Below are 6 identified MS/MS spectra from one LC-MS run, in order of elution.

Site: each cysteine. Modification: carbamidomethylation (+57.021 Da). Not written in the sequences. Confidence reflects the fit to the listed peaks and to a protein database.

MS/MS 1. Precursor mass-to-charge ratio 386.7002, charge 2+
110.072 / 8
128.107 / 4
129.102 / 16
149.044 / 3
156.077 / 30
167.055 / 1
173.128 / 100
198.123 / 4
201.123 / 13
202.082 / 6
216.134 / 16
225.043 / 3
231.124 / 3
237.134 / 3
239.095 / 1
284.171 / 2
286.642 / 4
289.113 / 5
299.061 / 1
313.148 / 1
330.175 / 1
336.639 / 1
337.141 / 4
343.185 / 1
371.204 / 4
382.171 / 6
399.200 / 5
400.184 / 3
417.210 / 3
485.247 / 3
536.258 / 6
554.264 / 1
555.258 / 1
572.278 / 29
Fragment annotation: y1 +H = 156.077, y2 +K = 284.171, y3 +S = 371.204, y4 +N = 485.247, y5 +S = 572.278, y5^2 = 286.642, y6^2 +L = 343.185, b2 +SL = 201.123, y5-18 = 554.264, a2 = 173.128, internal SK-18 = 198.123, internal SN = 202.082, internal SK = 216.134, internal SNS = 289.113, internal NSK = 330.175, internal SNSK = 417.210, imm H = 110.072
Leading candidate: SLSNSKH (prob. 0.99)
Mods: none | Chemical formula: C31H53N11O12 | Share of listed intensity explained: 79% | Taxon: Homo sapiens

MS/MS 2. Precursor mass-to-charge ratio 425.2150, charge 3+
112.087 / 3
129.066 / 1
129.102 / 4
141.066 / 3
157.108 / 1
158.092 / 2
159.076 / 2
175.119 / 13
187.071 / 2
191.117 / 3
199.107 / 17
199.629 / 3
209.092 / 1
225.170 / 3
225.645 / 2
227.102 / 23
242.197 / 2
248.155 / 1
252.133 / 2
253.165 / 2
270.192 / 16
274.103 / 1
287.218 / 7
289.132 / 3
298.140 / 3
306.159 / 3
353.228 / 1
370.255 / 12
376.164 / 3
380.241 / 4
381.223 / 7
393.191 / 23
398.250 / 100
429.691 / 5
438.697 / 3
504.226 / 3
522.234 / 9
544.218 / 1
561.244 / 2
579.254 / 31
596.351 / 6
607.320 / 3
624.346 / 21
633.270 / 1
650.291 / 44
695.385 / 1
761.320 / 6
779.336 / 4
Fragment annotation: y1 +R = 175.119, y2 +M = 306.159, y3 +S = 393.191, y4 +E = 522.234, y5 +G = 579.254, y6 +A = 650.291, y7 +E = 779.336, y8^2 +P = 438.697, b2 +RL = 270.192, b3 +Q = 398.250, b3^2 = 199.629, b4^2 +P = 248.155, b5 +E = 624.346, b6 +A = 695.385, y1-18 = 157.108, y1-17 = 158.092, y2-17 = 289.132, y3-17 = 376.164, y4-18 = 504.226, y5-18 = 561.244, y6-17 = 633.270, y7-18 = 761.320, y8-18^2 = 429.691, b2-17 = 253.165, b3-18 = 380.241, b3-17 = 381.223, b3-17^2 = 191.117, b5-17 = 607.320, a2 = 242.197, a3 = 370.255, a5 = 596.351, internal AG = 129.066, internal GE-28 = 159.076, internal GE = 187.071, internal PE-28 = 199.107, internal PE-18 = 209.092, internal PE = 227.102, internal GES = 274.103, internal PEA = 298.140, imm R-17 = 112.087
Leading candidate: RLQPEAGESMR (prob. 0.99)
Mods: none | Chemical formula: C51H88N18O18S | Share of listed intensity explained: 95% | Taxon: Homo sapiens

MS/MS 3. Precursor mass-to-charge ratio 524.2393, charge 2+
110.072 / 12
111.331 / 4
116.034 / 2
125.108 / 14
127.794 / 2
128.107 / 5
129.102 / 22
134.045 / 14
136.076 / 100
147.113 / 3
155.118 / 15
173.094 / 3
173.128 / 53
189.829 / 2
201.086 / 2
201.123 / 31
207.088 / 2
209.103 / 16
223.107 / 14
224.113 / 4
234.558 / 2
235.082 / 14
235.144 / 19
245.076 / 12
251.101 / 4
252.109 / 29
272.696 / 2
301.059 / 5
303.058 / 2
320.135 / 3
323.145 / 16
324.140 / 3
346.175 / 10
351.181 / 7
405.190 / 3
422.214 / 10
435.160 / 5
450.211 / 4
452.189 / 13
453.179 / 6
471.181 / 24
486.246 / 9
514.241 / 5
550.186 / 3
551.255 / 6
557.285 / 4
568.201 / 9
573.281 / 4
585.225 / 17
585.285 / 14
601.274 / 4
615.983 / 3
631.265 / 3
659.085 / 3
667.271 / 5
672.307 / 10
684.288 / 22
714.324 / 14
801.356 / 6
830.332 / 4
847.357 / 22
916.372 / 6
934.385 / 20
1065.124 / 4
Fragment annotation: y1 +D = 134.045, y4 +HAE = 471.181, y5 +N = 585.225, y6 +V = 684.288, y7 +Y = 847.357, y8 +S = 934.385, b2 +LS = 201.123, y1-18 = 116.034, y2-18 = 245.076, y4-18 = 453.179, y5-17 = 568.201, y6-17 = 667.271, y7-17 = 830.332, y8-18 = 916.372, b3-18 = 346.175, a2 = 173.128, internal AE = 201.086, internal HA = 209.103, internal SY-28 = 223.107, internal NH-28 = 224.113, internal SY = 251.101, internal NH = 252.109, internal NHA = 323.145, internal VNHA = 422.214, internal NHAE = 452.189, internal YVNH = 514.241, imm H = 110.072, imm Y = 136.076
Leading candidate: LSYVNHAED (prob. 0.99)
Mods: none | Chemical formula: C45H66N12O17 | Share of listed intensity explained: 68% | Taxon: Homo sapiens

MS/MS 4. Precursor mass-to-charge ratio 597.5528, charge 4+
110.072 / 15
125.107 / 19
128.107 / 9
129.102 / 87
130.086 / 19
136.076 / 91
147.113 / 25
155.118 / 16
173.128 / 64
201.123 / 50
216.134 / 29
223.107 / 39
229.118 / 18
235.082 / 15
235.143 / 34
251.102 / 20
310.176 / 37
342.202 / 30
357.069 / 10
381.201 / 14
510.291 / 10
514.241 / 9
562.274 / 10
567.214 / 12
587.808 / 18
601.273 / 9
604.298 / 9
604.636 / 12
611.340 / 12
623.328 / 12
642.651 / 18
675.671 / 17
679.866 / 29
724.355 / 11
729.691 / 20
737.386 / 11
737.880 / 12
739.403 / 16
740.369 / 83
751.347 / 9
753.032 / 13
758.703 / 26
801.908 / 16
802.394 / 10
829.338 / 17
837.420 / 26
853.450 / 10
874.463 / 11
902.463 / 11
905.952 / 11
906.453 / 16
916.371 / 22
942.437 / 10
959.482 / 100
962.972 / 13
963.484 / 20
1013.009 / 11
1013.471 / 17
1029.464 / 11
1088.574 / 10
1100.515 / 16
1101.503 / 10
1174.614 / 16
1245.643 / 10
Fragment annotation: y8 = 959.482, y10 +SK = 1174.614, y10^2 = 587.808, y11 +A = 1245.643, y11^2 = 623.328, y12^2 +L = 679.866, y13^2 +D = 737.386, y14^2 +E = 801.908, y15^2 +A = 837.420, y16^2 +H = 905.952, y16^3 = 604.298, y17^2 +N = 962.972, y19^3 +YV = 729.691, y20^3 +S = 758.703, b2 +LS = 201.123, b9 = 1029.464, b17-17^2 = 963.484, a2 = 173.128, internal SK = 216.134, internal SY-28 = 223.107, internal DL = 229.118, internal SY = 251.102, imm H = 110.072, imm Y = 136.076, y16^3 13C = 604.636, y16^2 13C = 906.453
Leading candidate: LSYVNHAEDLASKLLQCSPKN (prob. 0.99)
Mods: only the fixed ones | Chemical formula: C103H167N29O34S | Share of listed intensity explained: 50% | Taxon: Homo sapiens

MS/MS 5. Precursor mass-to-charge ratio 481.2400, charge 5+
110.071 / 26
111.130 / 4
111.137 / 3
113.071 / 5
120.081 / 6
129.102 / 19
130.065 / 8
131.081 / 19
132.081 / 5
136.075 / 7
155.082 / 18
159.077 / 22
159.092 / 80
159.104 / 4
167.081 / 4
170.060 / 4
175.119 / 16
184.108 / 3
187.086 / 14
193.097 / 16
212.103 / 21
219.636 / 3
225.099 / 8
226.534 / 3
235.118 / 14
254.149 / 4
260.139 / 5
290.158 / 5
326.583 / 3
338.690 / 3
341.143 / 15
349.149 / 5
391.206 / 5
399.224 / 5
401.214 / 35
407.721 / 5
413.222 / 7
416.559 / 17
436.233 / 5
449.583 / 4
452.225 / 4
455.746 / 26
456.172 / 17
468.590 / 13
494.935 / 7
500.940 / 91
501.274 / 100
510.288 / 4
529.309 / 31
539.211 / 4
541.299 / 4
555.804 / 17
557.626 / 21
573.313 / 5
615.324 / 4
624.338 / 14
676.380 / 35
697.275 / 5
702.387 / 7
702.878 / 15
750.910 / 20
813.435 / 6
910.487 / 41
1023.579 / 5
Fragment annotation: y1 +R = 175.119, y3 +PE = 401.214, y4 +K = 529.309, y5 +F = 676.380, y5^2 = 338.690, y6 +H = 813.435, y7 +P = 910.487, y7^2 = 455.746, y8 +L = 1023.579, y9^2 +S = 555.804, y10^2 +H = 624.338, y10^3 = 416.559, y11^3 +V = 449.583, y12^2 +G = 702.387, y12^3 = 468.590, y13^2 +P = 750.910, y13^3 = 500.940, b2 +GT = 159.077, y10-18^2 = 615.324, b7-18 = 697.275, a2 = 131.081, internal PG = 155.082, internal PN-28 = 184.108, internal PN = 212.103, internal HS = 225.099, internal PH = 235.118, internal PGV = 254.149, internal PNE = 341.143, internal PGVH = 391.206, internal PNED = 456.172, imm H = 110.071, imm F = 120.081, imm W = 159.092, y13^3 13C = 501.274
Leading candidate: GTPNEDTWPGVHSLPHFKPER picked at isotope +1 (prob. 0.90)
Mods: none | Chemical formula: C108H157N31O32 | Share of listed intensity explained: 79% | Taxon: Homo sapiens

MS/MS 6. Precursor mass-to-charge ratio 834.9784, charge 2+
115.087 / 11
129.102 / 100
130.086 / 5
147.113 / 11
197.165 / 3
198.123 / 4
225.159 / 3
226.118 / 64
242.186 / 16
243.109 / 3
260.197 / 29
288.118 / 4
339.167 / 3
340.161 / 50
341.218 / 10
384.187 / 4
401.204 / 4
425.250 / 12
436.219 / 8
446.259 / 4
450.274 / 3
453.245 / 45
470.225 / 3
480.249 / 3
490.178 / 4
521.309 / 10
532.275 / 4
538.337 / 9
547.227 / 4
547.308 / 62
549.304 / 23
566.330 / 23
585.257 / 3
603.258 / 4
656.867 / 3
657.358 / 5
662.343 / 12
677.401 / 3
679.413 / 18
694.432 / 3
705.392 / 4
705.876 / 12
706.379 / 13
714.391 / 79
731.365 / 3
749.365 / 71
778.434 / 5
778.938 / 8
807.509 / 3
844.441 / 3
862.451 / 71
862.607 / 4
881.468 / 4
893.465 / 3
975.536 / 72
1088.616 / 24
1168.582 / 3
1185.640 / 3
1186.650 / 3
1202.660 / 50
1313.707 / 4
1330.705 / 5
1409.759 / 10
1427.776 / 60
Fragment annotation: y1 +K = 147.113, y2 +L = 260.197, y4 +GE = 446.259, y5 +T = 547.308, y6 +D = 662.343, y7 +S = 749.365, y8 +I = 862.451, y9 +L = 975.536, y10 +L = 1088.616, y11 +N = 1202.660, y12 +Q = 1330.705, y13 +P = 1427.776, y13^2 = 714.391, y14^2 +K = 778.434, b2 +LK = 242.186, b6 = 694.432, b7 +L = 807.509, b13 = 1409.759, b13^2 = 705.392, y1-18 = 129.102, y1-17 = 130.086, y7-18 = 731.365, y8-18 = 844.441, y11-17 = 1185.640, y12-17 = 1313.707, y12-17^2 = 657.358, y13-17^2 = 705.876, b2-17 = 225.159, b4-17 = 450.274, b6-17 = 677.401, internal PQ-28 = 198.123, internal PQ = 226.118, internal QN = 243.109, internal TGE = 288.118, internal PQN = 340.161, internal NLL = 341.218, internal TGEL = 401.204, internal PQNL = 453.245, internal PQNLL = 566.330, internal PQNLLI = 679.413, y13-17^2 13C = 706.379, y14^2 13C = 778.938, y11-17 13C = 1186.650
Leading candidate: LKPQNLLISDTGELK (prob. 0.99)
Mods: none | Chemical formula: C74H129N19O24 | Share of listed intensity explained: 89% | Taxon: Homo sapiens

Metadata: The sample was prepared from Homo sapiens. Spectra were acquired by HCD fragmentation.